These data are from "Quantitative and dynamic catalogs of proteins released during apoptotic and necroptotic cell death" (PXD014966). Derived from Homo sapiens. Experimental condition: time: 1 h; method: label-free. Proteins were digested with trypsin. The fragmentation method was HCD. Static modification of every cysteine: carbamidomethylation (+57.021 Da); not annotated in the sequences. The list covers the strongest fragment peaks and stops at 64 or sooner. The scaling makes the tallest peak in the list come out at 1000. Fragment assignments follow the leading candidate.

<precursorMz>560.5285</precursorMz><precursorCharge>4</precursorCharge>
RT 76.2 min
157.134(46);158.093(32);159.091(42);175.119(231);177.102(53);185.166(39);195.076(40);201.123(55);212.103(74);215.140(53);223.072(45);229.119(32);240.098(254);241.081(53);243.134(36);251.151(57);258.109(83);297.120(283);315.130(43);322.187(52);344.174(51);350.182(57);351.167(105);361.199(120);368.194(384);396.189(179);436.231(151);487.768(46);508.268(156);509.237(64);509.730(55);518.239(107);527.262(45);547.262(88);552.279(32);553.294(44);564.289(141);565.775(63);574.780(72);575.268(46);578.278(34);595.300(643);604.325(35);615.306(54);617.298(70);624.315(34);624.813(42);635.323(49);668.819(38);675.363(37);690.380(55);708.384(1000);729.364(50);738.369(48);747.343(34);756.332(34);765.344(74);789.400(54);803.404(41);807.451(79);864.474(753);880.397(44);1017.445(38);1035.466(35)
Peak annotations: 158.093 (y1-NH3) | 175.119 (y1) | 322.187 (y2) | 436.231 (y3) | 509.237 (b8-H2O^2+) | 509.730 (b8-NH3^2+) | 518.239 (b8^2+) | 527.262 (internal FEHI) | 547.262 (y4-NH3) | 564.289 (y4) | 565.775 (b9-H2O^2+) | 574.780 (b9^2+) | 615.306 (b10-H2O^2+) | 624.315 (b10^2+) | 624.813 (b10^2+ iso1) | 635.323 (y5) | 729.364 (b12-H2O^2+) | 738.369 (b12^2+) | 747.343 (y6-NH3) | 880.397 (b7-H2O) | 1035.466 (b8)
Shortlist:
1. ENFEHIQHIVIDEAQNFR - 99%
Mods: none
Molecular formula: C99H147N29O31
Calculated mass: 2238.0818 Da
Error: +1.4 ppm
Share of listed intensity explained: 21%
Bond coverage: 9 of 17
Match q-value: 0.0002
Protein's organism: Homo sapiens
Neutral mass: 2238.085 Da
Residues the ladder does not order: E1-H8, I11-D12
Probable co-eluting peptide: EQGVLSFWR, charge 2, m/z 561.29; its peaks: 258.109 (b2) | 315.130 (b3) | 361.199 (y2) | 508.268 (y3) | 595.300 (y4) | 708.384 (y5) | 807.451 (y6) | 864.474 (y7)